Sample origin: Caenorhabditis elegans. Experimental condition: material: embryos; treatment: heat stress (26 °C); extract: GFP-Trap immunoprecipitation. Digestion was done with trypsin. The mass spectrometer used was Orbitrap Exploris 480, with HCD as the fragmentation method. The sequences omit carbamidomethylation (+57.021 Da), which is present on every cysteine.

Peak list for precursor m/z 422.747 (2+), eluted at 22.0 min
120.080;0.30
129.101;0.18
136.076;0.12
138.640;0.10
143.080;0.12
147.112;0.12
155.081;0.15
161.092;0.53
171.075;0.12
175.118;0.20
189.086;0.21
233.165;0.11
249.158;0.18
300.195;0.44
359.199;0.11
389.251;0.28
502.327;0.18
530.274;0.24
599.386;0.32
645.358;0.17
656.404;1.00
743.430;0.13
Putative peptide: TSGPLLTR (confidence 0.99)
Modified residues: none
Chemical formula: C36H65N11O12
Bond coverage: 6 of 7
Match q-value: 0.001
From protein: Maternal uncoordinated protein 2 (mau-2, O17581)
Position in protein: 354-361
Taxon: Caenorhabditis elegans
Neutral mass: 843.479 Da
Order taken from the database: L6-T7
Assignments: 155.081 -> int(GP), 161.092 -> a2, 171.075 -> b2-H2O, 175.118 -> y1, 189.086 -> b2, 300.195 -> y5(2+), 389.251 -> y3, 502.327 -> y4, 599.386 -> y5, 656.404 -> y6, 743.430 -> y7